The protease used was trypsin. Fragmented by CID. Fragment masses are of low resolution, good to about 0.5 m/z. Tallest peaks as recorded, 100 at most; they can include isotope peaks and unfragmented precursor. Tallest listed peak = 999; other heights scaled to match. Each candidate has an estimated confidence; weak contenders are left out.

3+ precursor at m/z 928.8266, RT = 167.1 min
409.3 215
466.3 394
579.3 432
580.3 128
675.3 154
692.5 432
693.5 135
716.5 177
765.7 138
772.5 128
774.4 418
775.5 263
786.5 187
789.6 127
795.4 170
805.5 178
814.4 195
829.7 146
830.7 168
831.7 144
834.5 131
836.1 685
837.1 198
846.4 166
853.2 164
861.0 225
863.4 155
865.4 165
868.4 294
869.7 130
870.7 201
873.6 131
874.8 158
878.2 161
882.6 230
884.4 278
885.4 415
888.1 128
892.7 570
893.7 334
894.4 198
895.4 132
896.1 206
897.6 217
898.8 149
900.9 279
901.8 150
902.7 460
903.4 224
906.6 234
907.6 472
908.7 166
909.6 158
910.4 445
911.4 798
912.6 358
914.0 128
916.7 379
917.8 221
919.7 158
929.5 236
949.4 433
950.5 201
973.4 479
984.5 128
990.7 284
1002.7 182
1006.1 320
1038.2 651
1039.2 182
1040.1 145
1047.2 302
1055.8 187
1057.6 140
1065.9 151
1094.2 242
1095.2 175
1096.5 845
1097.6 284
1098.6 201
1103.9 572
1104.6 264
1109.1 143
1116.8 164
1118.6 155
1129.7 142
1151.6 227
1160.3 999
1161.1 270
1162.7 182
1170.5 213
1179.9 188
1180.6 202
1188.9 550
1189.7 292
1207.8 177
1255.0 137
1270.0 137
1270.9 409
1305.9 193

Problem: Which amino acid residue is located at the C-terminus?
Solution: R = arginine.

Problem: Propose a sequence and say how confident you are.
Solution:
1. YIGAGAAAVGAAGSGSGIGTVFGSLIIGYAR, very strong

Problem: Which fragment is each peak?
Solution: 409.3 [y3], 466.3 [y4], 579.3 [y5], 692.5 [y6], 805.5 [y7], 892.7 [y8], 949.4 [y9], 1096.5 [y10], 834.5 [y17(2+)], 878.2 [y18(2+)], 906.6 [y19(2+)], 1006.1 [y22(2+)], 1055.8 [y23(2+)], 1255.0 [y29(2+)], 675.3 [b8], 774.4 [b9], 973.4 [b12], 716.5 [b18(2+)], 795.4 [b20(2+)], 990.7 [b24(2+)], 1047.2 [b25(2+)], 1103.9 [b26(2+)], 1160.3 [b27(2+)], 1188.9 [b28(2+)], 1305.9 [b30(2+)], 836.1 [b21-18(2+)], 1038.2 [b25-18(2+)], 580.3 [y5 13C], 693.5 [y6 13C], 775.5 [b9 13C], 893.7 [y8 13C], 950.5 [y9 13C], 1097.6 [y10 13C]

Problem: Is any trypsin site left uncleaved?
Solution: Missed sites: 0.

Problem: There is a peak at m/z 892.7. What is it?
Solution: At m/z 892.7: y8, corresponding to the last 8 residues (SLIIGYAR), charge 1+.